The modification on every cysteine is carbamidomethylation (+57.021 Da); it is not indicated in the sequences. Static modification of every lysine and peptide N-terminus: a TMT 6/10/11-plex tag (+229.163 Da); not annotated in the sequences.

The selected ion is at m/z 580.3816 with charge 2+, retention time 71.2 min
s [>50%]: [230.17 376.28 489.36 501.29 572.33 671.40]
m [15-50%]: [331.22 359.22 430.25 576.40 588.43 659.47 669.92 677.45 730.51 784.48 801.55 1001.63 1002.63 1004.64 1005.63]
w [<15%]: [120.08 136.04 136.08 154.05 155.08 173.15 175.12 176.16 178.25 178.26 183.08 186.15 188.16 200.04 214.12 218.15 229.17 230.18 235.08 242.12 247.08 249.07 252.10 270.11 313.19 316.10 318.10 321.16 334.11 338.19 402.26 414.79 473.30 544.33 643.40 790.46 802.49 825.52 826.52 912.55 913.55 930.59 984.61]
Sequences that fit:
1. EAAAVLK | 99%
PTMs: only the fixed ones; Molecular formula: C47[13C]8H96N10[15N]2O14; Calculated monoisotopic mass: 1158.7378 Da; Error: +9.3 ppm; Explained intensity: 61%; From protein: CRISPR-associated HD domain protein (Dhaf_2186, B8FSK9); Protein positions: 589-595; Taxon: Desulfitobacterium hafniense; Order not shown by the fragments: none
Assignments: 214.12: internal AAA; 230.17: tag ion; 313.19: internal AAAV; 331.22: a1; 359.22: b1; 376.28: y1; 402.26: a2; 430.25: b2; 473.30: a3; 489.36: y2; 501.29: b3; 544.33: a4; 572.33: b4; 588.43: y3; 643.40: a5; 659.47: y4; 671.40: b5; 730.51: y5; 784.48: b6; 801.55: y6

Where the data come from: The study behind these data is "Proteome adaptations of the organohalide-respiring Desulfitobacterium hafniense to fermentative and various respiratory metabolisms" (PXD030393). The sample under study is from Desulfitobacterium hafniense DCB-2. Experimental condition: strain: DCB-2; material: cells; extract: OFF-Gel peptide fraction; fraction: 06. Proteolysis: trypsin. The instrument was Orbitrap Fusion Lumos, and the fragmentation method was HCD.